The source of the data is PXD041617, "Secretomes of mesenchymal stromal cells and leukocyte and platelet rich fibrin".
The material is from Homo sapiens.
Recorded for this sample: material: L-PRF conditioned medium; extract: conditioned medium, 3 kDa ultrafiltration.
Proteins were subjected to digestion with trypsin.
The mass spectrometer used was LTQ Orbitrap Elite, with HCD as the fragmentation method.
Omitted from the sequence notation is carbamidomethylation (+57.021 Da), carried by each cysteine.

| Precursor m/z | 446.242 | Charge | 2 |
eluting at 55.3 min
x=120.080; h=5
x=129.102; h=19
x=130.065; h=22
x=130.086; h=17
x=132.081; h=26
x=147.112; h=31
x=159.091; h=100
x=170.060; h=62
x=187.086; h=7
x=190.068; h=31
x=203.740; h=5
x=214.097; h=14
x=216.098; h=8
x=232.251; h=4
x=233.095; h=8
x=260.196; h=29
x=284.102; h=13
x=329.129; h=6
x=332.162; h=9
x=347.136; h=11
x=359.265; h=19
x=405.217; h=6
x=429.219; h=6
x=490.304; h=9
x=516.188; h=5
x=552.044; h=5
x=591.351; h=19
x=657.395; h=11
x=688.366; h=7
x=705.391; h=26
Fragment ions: 147.112 [y1 +K], 260.196 [y2 +L], 359.265 [y3 +V], 490.304 [y4 +M], 591.351 [y5 +T], 705.391 [y6 +N], 129.102 [y1-H2O], 130.086 [y1-NH3], 688.366 [y6-NH3], 284.102 [b2-NH3], 516.188 [b4-NH3], 216.098 [int. NT], 233.095 [int. TM], 329.129 [int. NTM-H2O], 332.162 [int. TMV], 347.136 [int. NTM], 159.091 [W immonium]
Peptide matches: {"WNTMVLK": "99%"}
PTMs: none
Intensity explained: 62%
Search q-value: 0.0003
Taxon: Homo sapiens
Neutral mass: 890.469 Da
Specificity: one end was not made by the enzyme
Order not fixed by the main ion series: none